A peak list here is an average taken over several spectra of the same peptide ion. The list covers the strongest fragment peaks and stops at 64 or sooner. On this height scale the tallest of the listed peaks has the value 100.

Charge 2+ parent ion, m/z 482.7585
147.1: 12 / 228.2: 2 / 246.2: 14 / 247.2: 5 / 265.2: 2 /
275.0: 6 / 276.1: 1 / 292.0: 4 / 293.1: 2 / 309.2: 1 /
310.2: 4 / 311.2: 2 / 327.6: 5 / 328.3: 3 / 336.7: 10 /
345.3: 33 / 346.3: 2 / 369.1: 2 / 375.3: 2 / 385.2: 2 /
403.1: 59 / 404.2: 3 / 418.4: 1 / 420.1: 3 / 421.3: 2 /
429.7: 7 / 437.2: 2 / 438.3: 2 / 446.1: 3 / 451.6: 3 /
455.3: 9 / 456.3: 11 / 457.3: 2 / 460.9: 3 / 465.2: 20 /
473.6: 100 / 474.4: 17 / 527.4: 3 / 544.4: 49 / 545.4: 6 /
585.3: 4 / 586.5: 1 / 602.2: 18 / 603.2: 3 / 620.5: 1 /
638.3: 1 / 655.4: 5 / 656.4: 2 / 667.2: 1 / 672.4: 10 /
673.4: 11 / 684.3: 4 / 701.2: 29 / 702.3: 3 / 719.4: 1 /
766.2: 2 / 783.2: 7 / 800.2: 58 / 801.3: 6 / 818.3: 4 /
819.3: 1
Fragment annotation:
473.6	p-H2O 2+
403.1	b(3)-H2O
544.4	y(5)
345.3	y(3)
602.2	b(5)-H2O
246.2	y(2)
147.1	y(1)
456.3	y(4)-NH3
336.7	y(6) 2+
672.4	y(6)
455.3	y(4)-H2O
545.4	y(5) 13C
655.4	y(6)-NH3
328.3	y(3)-NH3
527.4	y(5)-NH3
656.4	y(6)-NH3 13C
293.1	b(2)
457.3	y(4)-NH3 13C
719.4	b(6)
Suggested sequence: EYQAQVVK (confidence 99%)
Mods: none
Explained intensity: 59%
Bond coverage: 5 of 7
From protein: Probable serine hydroxymethyltransferase, cytosolic (SPAC24C9.12c, O13972)
Species: Schizosaccharomyces pombe

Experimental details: The sample is from Schizosaccharomyces pombe. Which fragmentation method? CID. Low-resolution MS/MS; allow 0.5 m/z on fragment masses.